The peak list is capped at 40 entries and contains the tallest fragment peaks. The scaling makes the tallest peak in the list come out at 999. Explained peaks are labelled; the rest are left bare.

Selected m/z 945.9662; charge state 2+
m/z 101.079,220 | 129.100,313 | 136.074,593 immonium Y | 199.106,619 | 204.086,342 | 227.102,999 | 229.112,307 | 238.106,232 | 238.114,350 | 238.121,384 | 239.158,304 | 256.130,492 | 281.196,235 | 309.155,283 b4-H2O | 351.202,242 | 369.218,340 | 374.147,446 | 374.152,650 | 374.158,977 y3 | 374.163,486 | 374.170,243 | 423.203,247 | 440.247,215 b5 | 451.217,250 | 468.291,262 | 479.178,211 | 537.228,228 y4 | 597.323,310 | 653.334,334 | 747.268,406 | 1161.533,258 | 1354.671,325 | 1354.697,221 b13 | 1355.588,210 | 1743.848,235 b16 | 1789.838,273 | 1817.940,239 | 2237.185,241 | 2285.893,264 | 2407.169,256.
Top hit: APGTIVEVWKDSAYPEE
How sure: good
Mods: none; Elemental formula: C86H127N19O29; Monoisotopic mass: 1889.9047 Da; Precursor error: +6.9 ppm; Matched intensity: 20%; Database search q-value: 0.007; Species: Homo sapiens; Order not shown by the fragments: A1-I5, V6-A13, P15-E16

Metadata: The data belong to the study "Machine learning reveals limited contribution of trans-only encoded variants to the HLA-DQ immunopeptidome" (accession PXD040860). Sample from Homo sapiens. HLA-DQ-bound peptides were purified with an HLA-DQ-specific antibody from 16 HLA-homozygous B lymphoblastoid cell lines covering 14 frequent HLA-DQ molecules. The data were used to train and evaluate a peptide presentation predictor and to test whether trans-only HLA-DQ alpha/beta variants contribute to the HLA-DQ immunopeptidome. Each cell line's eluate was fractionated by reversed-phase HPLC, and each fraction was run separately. Proteolytic digestion was not part of the sample preparation. Instrument used: TripleTOF 5600.